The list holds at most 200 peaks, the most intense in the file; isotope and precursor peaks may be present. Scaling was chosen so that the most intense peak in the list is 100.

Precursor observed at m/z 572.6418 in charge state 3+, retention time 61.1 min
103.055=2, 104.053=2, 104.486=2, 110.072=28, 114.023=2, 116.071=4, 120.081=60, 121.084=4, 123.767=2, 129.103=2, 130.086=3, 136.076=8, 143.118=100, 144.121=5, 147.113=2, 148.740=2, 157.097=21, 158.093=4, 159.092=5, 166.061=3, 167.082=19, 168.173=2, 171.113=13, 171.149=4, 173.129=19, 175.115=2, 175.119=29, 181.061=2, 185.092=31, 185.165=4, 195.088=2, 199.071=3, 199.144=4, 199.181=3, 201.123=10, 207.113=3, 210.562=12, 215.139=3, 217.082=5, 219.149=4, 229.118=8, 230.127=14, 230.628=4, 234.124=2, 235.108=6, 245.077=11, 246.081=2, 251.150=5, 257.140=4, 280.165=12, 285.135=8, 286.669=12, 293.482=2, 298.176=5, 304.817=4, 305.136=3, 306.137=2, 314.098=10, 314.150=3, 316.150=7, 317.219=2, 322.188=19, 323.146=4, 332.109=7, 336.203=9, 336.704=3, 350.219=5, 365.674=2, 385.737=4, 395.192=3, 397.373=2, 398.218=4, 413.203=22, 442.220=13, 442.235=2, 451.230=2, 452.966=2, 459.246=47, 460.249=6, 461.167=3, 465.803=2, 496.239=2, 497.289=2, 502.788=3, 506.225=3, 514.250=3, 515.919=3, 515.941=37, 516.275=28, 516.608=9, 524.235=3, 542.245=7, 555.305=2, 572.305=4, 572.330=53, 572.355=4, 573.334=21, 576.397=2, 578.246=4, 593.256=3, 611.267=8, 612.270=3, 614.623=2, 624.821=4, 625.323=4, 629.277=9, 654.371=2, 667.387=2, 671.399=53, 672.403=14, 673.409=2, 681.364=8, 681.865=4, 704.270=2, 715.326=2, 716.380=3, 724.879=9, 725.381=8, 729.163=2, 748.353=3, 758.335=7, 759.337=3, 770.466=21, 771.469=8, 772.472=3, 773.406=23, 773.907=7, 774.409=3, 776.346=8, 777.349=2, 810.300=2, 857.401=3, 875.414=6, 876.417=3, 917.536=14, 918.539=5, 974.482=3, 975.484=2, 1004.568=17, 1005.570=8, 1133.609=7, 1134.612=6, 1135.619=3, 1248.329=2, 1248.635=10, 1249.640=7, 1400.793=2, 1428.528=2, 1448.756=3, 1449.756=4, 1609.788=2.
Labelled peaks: 175.119 (y_1 +R); 322.188 (y_2 +F); 459.246 (y_3 +H); 230.127 (y_3^2); 286.669 (y_4^2 +I); 671.399 (y_5 +V); 336.203 (y_5^2); 770.466 (y_6 +V); 385.737 (y_6^2); 917.536 (y_7 +F); 1004.568 (y_8 +S); 502.788 (y_8^2); 1133.609 (y_9 +E); 1248.635 (y_10 +D); 624.821 (y_10^2); 681.364 (y_11^2 +L); 1448.756 (y_12 +S); 724.879 (y_12^2); 773.406 (y_13^2 +P); 515.941 (y_13^3); 171.113 (b_2 +GI); 158.093 (y_1-17); 442.220 (y_3-17); 555.305 (y_4-17); 654.371 (y_5-17); 143.118 (a_2); 157.097 (PS-28 internal); 167.082 (PS-18 internal); 171.149 (VV-28 internal); 173.129 (SL-28 internal); 185.092 (PS internal); 199.071 (ES-18 internal); 199.144 (VV internal); 201.123 (SL internal); 207.113 (SF-28 internal); 217.082 (ES internal); 229.118 (LD internal); 235.108 (SF internal); 245.077 (DE internal); 251.150 (IH internal); 257.140 (HF-28 internal); 280.165 (IPS-18 internal); 285.135 (HF internal); 298.176 (IPS internal); 314.098 (DES-18 internal); 316.150 (SLD internal); 332.109 (DES internal); 350.219 (VIH internal); 398.218 (IHF internal); 413.203 (PSLD internal); 497.289 (VIHF internal); 542.245 (PSLDE internal); 629.277 (PSLDES internal); 110.072 (imm(H)); 120.081 (imm(F)); 121.084 (imm(F) M+1); 144.121 (a_2 M+1); 230.628 (y_3^2 M+1); 246.081 (DE internal M+1); 336.704 (y_5^2 M+1); 460.249 (y_3 M+1); 516.275 (y_13^3 M+1); 516.608 (y_13^3 M+2); 625.323 (y_10^2 M+1); 672.403 (y_5 M+1); 673.409 (y_5 M+2); 681.865 (y_11^2 M+1); 725.381 (y_12^2 M+1); 771.469 (y_6 M+1); 772.472 (y_6 M+2); 773.907 (y_13^2 M+1); 774.409 (y_13^2 M+2); 918.539 (y_7 M+1); 1005.570 (y_8 M+1); 1134.612 (y_9 M+1); 1135.619 (y_9 M+2); 1249.640 (y_10 M+1); 1449.756 (y_12 M+1)
Candidates, best first:
1) GIPSLDESFVVIHFR [high, 99%]
Modified residues: none | Elemental formula: C80H122N20O22 | Monoisotopic mass: 1714.9043 Da | Intensity explained: 77% | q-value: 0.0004 | Measured neutral mass: 1714.904 Da

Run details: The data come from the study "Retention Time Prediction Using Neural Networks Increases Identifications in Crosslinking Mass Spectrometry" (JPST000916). The sample under study is from Escherichia coli. Recorded for this sample: strain: K-12 BW25113; material: cell lysate (soluble high molecular weight proteome); treatment: crosslinked with disuccinimidyl suberate; extract: SEC fractions pooled, SCX and hSAX fractionation; fraction: SCX 18, hSAX 10. The proteins had been digested by trypsin. MS/MS acquired on Q Exactive.